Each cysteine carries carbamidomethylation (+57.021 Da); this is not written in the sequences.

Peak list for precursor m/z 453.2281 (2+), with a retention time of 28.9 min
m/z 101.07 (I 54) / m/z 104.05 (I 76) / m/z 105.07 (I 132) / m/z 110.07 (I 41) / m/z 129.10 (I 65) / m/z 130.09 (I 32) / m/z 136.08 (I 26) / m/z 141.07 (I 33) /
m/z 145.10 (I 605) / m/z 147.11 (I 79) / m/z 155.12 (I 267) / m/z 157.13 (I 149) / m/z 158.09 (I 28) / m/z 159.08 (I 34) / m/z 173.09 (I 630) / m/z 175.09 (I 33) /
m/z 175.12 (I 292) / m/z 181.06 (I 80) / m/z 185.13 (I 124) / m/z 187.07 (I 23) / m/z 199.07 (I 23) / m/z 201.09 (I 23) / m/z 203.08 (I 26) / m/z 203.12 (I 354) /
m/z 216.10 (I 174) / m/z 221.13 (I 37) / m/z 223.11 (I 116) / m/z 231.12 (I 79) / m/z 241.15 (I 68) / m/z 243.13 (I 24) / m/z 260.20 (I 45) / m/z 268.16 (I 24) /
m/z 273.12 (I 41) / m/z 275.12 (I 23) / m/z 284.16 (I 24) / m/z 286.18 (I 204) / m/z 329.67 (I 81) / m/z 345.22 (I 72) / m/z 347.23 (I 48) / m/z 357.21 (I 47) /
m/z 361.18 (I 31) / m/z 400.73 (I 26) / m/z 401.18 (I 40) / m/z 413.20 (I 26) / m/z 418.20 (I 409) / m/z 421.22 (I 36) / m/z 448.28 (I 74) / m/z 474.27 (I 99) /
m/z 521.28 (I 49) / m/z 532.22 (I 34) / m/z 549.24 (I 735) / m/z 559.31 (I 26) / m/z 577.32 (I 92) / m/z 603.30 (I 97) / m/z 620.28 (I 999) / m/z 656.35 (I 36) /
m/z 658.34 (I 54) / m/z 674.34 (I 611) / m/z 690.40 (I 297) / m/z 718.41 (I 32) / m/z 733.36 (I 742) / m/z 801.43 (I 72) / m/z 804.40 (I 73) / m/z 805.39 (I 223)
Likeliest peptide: TALAMGADR (0.99)
Monoisotopic mass: 904.4437 Da; Precursor error: -2.2 ppm; Intensity explained: 59%; Backbone bonds with an ion: 7 of 8; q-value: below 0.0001; Protein: Electron transfer flavoprotein subunit beta (ETFB, P38117); Protein positions: 77-85; Species: Homo sapiens; Neutral mass: 904.442 Da; Stretches of unproven order: A7-D8
Ion assignments: 104.05 [imm. M] | 145.10 [a2] | 157.13 [int. AL-CO] | 158.09 [y1-NH3] | 159.08 [int. AD-CO] | 173.09 [b2] | 175.09 [int. AM-CO] | 175.12 [y1] | 185.13 [int. AL] | 187.07 [int. AD] | 203.08 [int. AM] | 268.16 [b3-H2O] | 273.12 [y2-NH3] | 275.12 [y5++] | 286.18 [b3] | 357.21 [b4] | 361.18 [y3] | 401.18 [y4-NH3] | 418.20 [y4] | 532.22 [y5-NH3] | 549.24 [y5] | 620.28 [y6] | 733.36 [y7] | 804.40 [y8]
Likely interfering peptide: VMAEEGLR, 2+, precursor 452.73. Ions: 231.12 [b2] | 345.22 [y3] | 474.27 [y4] | 603.30 [y5] | 674.34 [y6] | 805.39 [y7]

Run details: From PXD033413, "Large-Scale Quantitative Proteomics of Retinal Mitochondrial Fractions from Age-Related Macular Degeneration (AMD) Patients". Material from Homo sapiens was analysed. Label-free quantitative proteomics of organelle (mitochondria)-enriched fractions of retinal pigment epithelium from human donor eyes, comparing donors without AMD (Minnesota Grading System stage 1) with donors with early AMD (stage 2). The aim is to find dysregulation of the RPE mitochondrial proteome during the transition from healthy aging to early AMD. Sample conditions: material: retinal pigment epithelium, organelle-enriched fraction; clinical group: early AMD (Minnesota Grading System stage 2). Enzymatic digestion was performed using trypsin. Instrument = Orbitrap Fusion Lumos.